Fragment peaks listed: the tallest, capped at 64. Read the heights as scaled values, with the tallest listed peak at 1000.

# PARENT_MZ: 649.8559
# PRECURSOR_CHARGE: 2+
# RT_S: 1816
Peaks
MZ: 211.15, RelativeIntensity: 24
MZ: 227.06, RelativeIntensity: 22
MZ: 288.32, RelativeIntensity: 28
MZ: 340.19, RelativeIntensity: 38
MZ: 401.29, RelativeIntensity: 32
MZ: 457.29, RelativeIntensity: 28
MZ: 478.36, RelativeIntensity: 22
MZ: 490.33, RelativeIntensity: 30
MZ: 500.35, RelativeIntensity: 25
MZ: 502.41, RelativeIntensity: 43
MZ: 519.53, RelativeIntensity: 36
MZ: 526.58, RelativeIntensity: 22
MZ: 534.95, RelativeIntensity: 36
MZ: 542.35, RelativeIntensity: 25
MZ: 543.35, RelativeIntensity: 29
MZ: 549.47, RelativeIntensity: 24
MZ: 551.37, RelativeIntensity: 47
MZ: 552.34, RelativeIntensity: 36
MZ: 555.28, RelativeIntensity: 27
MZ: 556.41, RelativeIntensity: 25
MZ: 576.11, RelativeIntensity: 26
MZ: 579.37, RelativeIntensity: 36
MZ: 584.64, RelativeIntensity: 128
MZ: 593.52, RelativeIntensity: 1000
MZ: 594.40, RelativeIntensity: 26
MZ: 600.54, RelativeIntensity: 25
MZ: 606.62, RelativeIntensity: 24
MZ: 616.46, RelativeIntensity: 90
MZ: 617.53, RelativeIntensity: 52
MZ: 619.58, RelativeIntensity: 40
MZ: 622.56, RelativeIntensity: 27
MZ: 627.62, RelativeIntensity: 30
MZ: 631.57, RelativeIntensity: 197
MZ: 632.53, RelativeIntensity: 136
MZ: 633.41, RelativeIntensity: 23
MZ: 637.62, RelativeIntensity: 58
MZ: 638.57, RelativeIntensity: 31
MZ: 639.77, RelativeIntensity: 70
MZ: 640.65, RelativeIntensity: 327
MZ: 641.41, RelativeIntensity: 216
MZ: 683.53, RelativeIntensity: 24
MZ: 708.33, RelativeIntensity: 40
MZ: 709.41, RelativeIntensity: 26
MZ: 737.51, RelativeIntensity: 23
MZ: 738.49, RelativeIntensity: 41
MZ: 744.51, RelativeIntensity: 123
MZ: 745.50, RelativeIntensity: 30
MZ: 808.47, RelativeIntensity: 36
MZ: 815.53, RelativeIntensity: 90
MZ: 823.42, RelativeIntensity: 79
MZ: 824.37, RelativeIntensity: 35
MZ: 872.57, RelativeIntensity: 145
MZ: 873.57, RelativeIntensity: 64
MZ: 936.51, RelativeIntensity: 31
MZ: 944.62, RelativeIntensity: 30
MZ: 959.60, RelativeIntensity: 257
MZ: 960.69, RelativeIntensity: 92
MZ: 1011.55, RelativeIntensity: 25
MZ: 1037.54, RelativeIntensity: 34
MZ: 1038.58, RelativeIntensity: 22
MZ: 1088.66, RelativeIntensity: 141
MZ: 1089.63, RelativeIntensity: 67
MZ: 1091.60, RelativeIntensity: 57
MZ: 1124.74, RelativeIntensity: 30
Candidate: LPESGAQNTIIR
Certainty: 0.99
Next best: none close
Modifications: none; Formula: C55H95N17O19; Theoretical neutral mass: 1297.6990 Da; Precursor mass error: -1.4 ppm; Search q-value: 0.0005
Peak identities:
y2	288.32
y3	401.29
y4	502.41
y5	616.46
y6	744.51
y7	815.53
y8	872.57
y9	959.60
y10	1088.66
y11++	593.52
b2	211.15
b3	340.19
b6	555.28
b7	683.53
b10	1011.55
b11	1124.74
y11-H2O++	584.64
parent-H2O++	640.65
y6 isotope	745.50
y8 isotope	873.57
y9 isotope	960.69
y10 isotope	1089.63

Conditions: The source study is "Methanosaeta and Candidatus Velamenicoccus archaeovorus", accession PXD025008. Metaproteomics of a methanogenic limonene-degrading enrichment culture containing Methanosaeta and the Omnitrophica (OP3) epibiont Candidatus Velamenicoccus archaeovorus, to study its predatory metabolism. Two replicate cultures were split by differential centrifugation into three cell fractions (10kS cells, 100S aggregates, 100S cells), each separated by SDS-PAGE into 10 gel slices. Recorded for this sample: run type: fraction series; organism: Methanosaeta and Candidatus Velamenicoccus archaeovorus (enrichment culture); material: cells; medium: methanogenic medium with limonene as carbon source; fraction: gel slice 10. The protein sample was treated with trypsin for digestion. The mass spectrometer used was LTQ Orbitrap Velos, with CID as the fragmentation method. Fragment masses are of low resolution, good to about 0.5 m/z.